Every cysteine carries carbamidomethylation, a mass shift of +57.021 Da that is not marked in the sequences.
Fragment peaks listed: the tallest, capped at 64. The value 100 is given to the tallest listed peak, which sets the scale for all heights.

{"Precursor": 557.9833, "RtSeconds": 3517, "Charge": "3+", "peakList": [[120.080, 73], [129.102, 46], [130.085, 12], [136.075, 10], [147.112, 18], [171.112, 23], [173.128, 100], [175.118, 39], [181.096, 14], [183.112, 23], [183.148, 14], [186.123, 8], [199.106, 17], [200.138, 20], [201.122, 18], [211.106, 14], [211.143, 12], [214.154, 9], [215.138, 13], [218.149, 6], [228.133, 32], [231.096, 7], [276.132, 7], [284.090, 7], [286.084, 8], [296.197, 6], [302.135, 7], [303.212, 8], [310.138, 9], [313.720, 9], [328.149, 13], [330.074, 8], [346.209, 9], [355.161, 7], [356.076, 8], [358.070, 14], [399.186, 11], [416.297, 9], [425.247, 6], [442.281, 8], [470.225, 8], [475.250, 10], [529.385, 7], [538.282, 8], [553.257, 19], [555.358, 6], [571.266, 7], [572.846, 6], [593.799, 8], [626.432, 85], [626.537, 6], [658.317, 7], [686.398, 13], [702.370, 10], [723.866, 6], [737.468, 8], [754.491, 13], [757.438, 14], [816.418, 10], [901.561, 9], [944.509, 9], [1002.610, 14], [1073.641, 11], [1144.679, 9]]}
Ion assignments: y_1 175.118 | y_2 303.212 | y_3 416.297 | y_4 529.385 | y_5 626.432 | y_5++ 313.720 | y_6 754.491 | y_7 901.561 | y_8 1002.610 | y_9 1073.641 | y_10 1144.679 | y_10++ 572.846 | b_2 201.122 | y_3-NH3++ 200.138 | y_6-NH3 737.468 | b_2-H2O 183.112 | a_2 173.128 | internal-PT-CO 171.112 | internal-PT-H2O 181.096 | internal-LP-CO 183.148 | internal-PT 199.106 | internal-LP 211.143 | internal-TE 231.096 | internal-FQ 276.132 | internal-TEA 302.135 | internal-PTE-H2O 310.138 | internal-PTE 328.149 | internal-PTEA 399.186 | internal-PTEAA 470.225 | imm F 120.080
Peptide call: SLPTEAATFQPILKR (secure)
Mods: none
Theoretical neutral mass: 1670.9356 Da
Precursor error: -4.5 ppm
Explained intensity: 61%
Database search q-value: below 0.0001
Protein: Putative Glycosyl transferase, family 39 (NITMOv2_4436, A0A0K2GIN5)
Location: 531-545
Species: Nitrospira moscoviensis
Precursor neutral mass: 1670.928 Da
Probable second peptide in the scan: LNLEEMKNNLEQAK (3+, m/z 558.62): y_1 147.112 | y_2 218.149 | b_2 228.133 | y_3 346.209 | y_4 475.250 | y_7 816.418 | y_8 944.509

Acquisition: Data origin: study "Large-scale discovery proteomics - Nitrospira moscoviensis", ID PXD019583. Organism(s): Nitrospira moscoviensis. Recorded for this sample: run type: fraction series; strain: M-1; genome: NZ_CP011801.1; material: cells; medium: NOB mineral salts medium with nitrite; setting: membrane bioreactor, steady state; extract: soluble protein fraction, high pH reversed-phase fractionated; fraction: high pH fraction 6. Digestion: trypsin. The instrument was Q Exactive.